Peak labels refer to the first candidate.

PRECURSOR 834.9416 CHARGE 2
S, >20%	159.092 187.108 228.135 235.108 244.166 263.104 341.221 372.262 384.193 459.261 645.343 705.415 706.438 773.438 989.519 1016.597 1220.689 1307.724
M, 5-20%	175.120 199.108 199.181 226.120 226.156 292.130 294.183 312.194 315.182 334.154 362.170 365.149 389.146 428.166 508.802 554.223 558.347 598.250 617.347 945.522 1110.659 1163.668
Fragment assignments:
244.166,y2
372.262,y3
558.347,y4
705.415,y5
1016.597,y8
508.802,y8^2
1163.668,y9
1220.689,y10
1307.724,y11
263.104,b2
362.170,b3
226.156,y2-H2O
235.108,a2
187.108,int. VS
199.108,int. PT
292.130,int. SGF
294.183,int. PTI-H2O
312.194,int. PTI
315.182,int. WK
334.154,int. FW
459.261,int. FPTI
645.343,int. PTIFW
773.438,int. PTIFWK
159.092,W immonium
Top candidate: FDVSGFPTIFWKPK
Probability correct: 99%
Other candidates: none close
Elemental formula: C84H117N17O19; Monoisotopic mass: 1667.8712 Da; Cleavages seen: 9 of 13; From protein: Protein disulfide-isomerase (erp57, Q587N3); Location: 432-445; Taxon: Bombyx mori; Cleavage: one end was not made by the enzyme

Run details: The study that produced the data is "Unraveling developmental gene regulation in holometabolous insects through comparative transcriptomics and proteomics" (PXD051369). Taxon: Bombyx mori. Sample conditions: material: whole animal; time: pupa, day 3 post-pupation; stage: pupa. The sample was digested using trypsin. Setup: Orbitrap Exploris 480, HCD.